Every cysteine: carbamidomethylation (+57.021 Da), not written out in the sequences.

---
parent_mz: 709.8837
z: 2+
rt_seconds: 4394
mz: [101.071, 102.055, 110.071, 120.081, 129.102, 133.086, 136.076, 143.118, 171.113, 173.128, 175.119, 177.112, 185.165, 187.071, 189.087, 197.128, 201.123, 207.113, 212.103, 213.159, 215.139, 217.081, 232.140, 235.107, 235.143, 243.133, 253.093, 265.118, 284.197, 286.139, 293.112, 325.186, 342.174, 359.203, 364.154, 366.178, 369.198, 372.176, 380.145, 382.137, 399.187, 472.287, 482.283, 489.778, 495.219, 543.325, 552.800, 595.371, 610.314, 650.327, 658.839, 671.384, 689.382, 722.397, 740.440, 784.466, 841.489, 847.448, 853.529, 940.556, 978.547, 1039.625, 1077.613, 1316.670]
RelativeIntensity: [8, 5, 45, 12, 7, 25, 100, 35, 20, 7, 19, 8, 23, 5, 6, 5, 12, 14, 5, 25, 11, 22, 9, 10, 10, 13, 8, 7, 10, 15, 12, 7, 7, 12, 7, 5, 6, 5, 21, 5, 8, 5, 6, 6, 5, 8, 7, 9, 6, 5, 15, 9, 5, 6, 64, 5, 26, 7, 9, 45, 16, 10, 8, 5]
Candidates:
1. TDYVSLPNLLAGR (prob. 99%)
Theoretical neutral mass: 1417.7565 Da
Precursor error: -2.6 ppm
Explained intensity: 35%
Backbone bonds with an ion: 7 of 12
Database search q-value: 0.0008
Residues whose order the peaks leave open: T1-D2, P7-A11
Matched peaks: 175.119 -> y1, 232.140 -> y2, 740.440 -> y7, 853.529 -> y8, 940.556 -> y9, 1039.625 -> y10, 217.081 -> b2, 380.145 -> b3, 189.087 -> a2, 325.186 -> internal LPN, 136.076 -> imm Y

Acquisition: The protease here was trypsin. Fragmentation by HCD; spectra measured on Q Exactive HF.